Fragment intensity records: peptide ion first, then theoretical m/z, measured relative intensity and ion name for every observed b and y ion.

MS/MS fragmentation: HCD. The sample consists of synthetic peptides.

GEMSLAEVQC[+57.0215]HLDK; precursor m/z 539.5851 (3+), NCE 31
147.113,"303"(y1) 187.071,"999"(b2)
262.140,"431"(y2) 318.112,"31"(b3)
405.144,"12"(b4) 514.745,"231"(y8^2+)
550.264,"612"(y9^2+) 650.322,"326"(y11^2+)
672.313,"195"(y5) 715.842,"215"(y12^2+)
800.372,"517"(y6) 899.440,"354"(y7)
1028.483,"293"(y8) 1099.520,"230"(y9)
1212.604,"20"(y10) 1299.636,"96"(y11)

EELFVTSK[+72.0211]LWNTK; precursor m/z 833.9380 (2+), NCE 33
147.113,"89"(y1) 248.160,"154"(y2)
259.092,"999"(b2) 362.203,"350"(y3)
372.177,"452"(b3) 519.245,"91"(b4)
548.283,"555"(y4) 661.367,"329"(y5)
861.483,"138"(y6) 948.515,"338"(y7)
1049.563,"822"(y8) 1148.631,"446"(y9)
1295.699,"225"(y10) 1408.783,"51"(y11)

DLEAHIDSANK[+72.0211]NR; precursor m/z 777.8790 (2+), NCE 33
175.119,"617"(y1) 229.118,"300"(b2)
289.162,"36"(y2) 358.161,"205"(b3)
429.198,"79"(b4) 489.278,"26"(y3)
563.784,"447"(y9^2+) 566.257,"376"(b5)
599.302,"153"(y10^2+) 603.321,"81"(y4)
663.823,"71"(y11^2+) 674.358,"75"(y5)
679.341,"115"(b6) 720.365,"77"(y12^2+)
761.390,"448"(y6) 794.368,"58"(b7)
876.417,"999"(y7) 952.437,"16"(b9)
989.501,"896"(y8) 1126.560,"369"(y9)
1197.597,"180"(y10) 1266.596,"23"(b11)
1326.640,"52"(y11)

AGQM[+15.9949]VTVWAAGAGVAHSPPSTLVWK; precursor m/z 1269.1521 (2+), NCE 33
257.124,"190"(b3) 333.192,"247"(y2)
404.160,"214"(b4) 432.261,"98"(y3)
503.228,"160"(b5) 604.276,"79"(b6)
703.344,"73"(b7) 927.530,"999"(y8)
1014.562,"255"(y9) 1151.621,"112"(y10)
1222.658,"150"(y11) 1378.748,"106"(y13)
1449.785,"84"(y14) 1506.806,"268"(y15)
1577.844,"204"(y16) 1648.881,"146"(y17)
1834.960,"211"(y18) 1934.028,"78"(y19)

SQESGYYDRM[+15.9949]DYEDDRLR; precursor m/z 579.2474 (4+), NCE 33
175.119,"203"(y1) 216.098,"529"(b2)
222.656,"313"(y3^2+) 280.169,"999"(y4^2+)
288.203,"33"(y2) 337.683,"125"(y5^2+)
345.140,"55"(b3) 402.204,"18"(y6^2+)
444.304,"28"(y3) 462.214,"68"(y10^3+)
483.736,"828"(y7^2+) 541.249,"33"(y8^2+)
554.911,"74"(y12^3+) 559.331,"20"(y4)
609.265,"69"(y13^3+) 628.272,"162"(y14^3+)
657.283,"399"(y15^3+) 674.358,"23"(y5)
700.297,"587"(y16^3+) 831.862,"22"(y12^2+)
1070.432,"62"(b17^2+) 1348.511,"36"(b11)

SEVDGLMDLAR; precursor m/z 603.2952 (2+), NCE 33
175.119,"825"(y1) 217.082,"895"(b2)
246.156,"449"(y2) 316.150,"113"(b3)
359.240,"241"(y3) 474.267,"155"(y4)
605.308,"455"(y5) 775.413,"698"(y7)
890.440,"999"(y8) 989.508,"583"(y9)

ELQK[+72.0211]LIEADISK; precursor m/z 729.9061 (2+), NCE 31
147.113,"704"(y1) 234.145,"546"(y2)
243.134,"111"(b2) 347.229,"402"(y3)
371.193,"245"(b3) 388.213,"27"(y7^2+)
462.256,"297"(y4) 533.293,"364"(y5)
571.309,"355"(b4) 608.843,"36"(y10^2+)
662.336,"577"(y6) 775.420,"636"(y7)
797.477,"42"(b6) 888.504,"999"(y8)
1088.620,"185"(y9) 1312.699,"97"(b11)

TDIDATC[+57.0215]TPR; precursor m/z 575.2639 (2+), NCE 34
175.119,"999"(y1) 217.082,"318"(b2)
272.172,"127"(y2) 330.166,"233"(b3)
373.219,"44"(y3) 445.193,"54"(b4)
533.250,"27"(y4) 634.298,"90"(y5)
705.335,"135"(y6) 820.362,"208"(y7)
933.446,"79"(y8)

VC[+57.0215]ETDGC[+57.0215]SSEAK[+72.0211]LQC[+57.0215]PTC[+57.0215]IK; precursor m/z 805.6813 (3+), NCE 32
147.113,"999"(y1) 260.197,"418"(y2)
521.275,"43"(y4) 662.245,"168"(b6)
797.384,"46"(y13^2+) 822.276,"31"(b7)
905.910,"62"(y15^2+) 1013.948,"23"(y17^2+)
1219.617,"13"(y9)

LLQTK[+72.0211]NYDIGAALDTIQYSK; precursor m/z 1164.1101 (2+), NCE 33
147.113,"336"(y1) 227.175,"568"(b2)
234.145,"817"(y2) 355.234,"553"(b3)
397.208,"824"(y3) 525.267,"999"(y4)
638.351,"252"(y5) 739.398,"702"(y6)
854.425,"531"(y7) 967.509,"514"(y8)
1038.547,"445"(y9) 1166.605,"979"(y11)
1279.689,"338"(y12) 1394.716,"253"(y13)
1557.780,"259"(y14)